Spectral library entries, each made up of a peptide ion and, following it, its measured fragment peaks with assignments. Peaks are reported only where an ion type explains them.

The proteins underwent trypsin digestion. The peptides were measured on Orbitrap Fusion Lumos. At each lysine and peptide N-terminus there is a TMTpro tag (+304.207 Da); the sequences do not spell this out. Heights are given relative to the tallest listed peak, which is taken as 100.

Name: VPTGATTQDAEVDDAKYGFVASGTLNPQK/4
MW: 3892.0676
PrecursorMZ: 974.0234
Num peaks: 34
305.214 9 whole tag
338.719 30 y3++
345.140 3 int(TQD)
376.288 8 a1
404.282 69 b1
451.319 34 y1
562.351 4 y2-NH3
579.376 13 y2
602.383 6 b3
658.420 5 y3-H2O
659.404 10 b4
676.430 100 y3
730.443 20 b5
734.399 7 int(DDAK)
773.445 3 y4-NH3
790.472 27 y4
813.479 3 b6-H2O
831.489 15 b6
903.558 5 y5
914.528 4 b7-H2O
932.533 5 b7
933.541 6 b7 M+1
1060.600 5 b8
1104.578 14 b16++
1148.666 3 y8
1175.627 7 b9
1186.113 6 b17++
1186.620 10 b17++ M+1
1214.629 4 b18++
1288.164 4 b19++
1288.659 11 b19++ M+1
1337.692 3 b20++
1338.204 9 b20++ M+1
1375.704 4 b11
Confidence: 0.99

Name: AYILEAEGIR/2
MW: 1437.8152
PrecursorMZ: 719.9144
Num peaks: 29
175.118 49 y1
258.107 6 int(AEG)
271.174 6 y2-NH3
305.213 15 whole tag
314.170 5 int(LEA)
328.196 16 y3-NH3
345.223 100 y3
348.255 17 a1
376.250 56 b1
457.239 8 y4-NH3
474.266 11 y4
511.317 8 a2
528.276 8 y5-NH3
539.312 53 b2
545.301 90 y5
624.402 5 a3
652.396 71 b3
674.341 17 y6
710.904 11 p-H2O++
765.480 49 b4
787.425 24 y7
866.526 6 a5
894.522 50 b5
900.511 29 y8
965.557 24 b6
1063.573 49 y9
1066.606 5 a7
1094.602 21 b7
1151.624 25 b8
Confidence: 0.99

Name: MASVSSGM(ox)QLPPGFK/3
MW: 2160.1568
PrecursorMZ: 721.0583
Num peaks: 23
276.101 7 int(M(ox)Q)
305.215 14 whole tag
333.123 8 int(GM(ox)Q)
376.735 37 y4++
425.260 100 y5++
436.255 15 b1
451.319 53 y1
507.291 16 b2
594.324 24 b3
655.408 30 y3
675.383 10 b4-H2O
693.390 53 b4
752.462 54 y4
780.422 20 b5
849.516 88 y5
867.458 15 b6
906.465 6 b7-H2O
924.475 24 b7
1007.511 6 b8-CH4SO
1071.519 11 b8
1135.568 8 b9-CH4SO
1199.575 7 b9
1312.655 7 b10
Confidence: 0.99

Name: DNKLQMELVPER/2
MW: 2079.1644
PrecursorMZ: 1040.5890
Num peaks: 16
175.119 36 y1
384.190 25 y3-NH3
401.214 100 y3
420.239 52 b1
613.366 47 y5
734.408 62 b7++
790.954 36 b8++
830.973 69 y11++
840.483 54 b9++
873.448 22 y7
1031.585 38 p-H2O++
1032.077 84 p-NH3++
1079.668 25 b4
1467.808 47 b7
1660.932 77 y11
1679.964 38 b9
Confidence: 0.99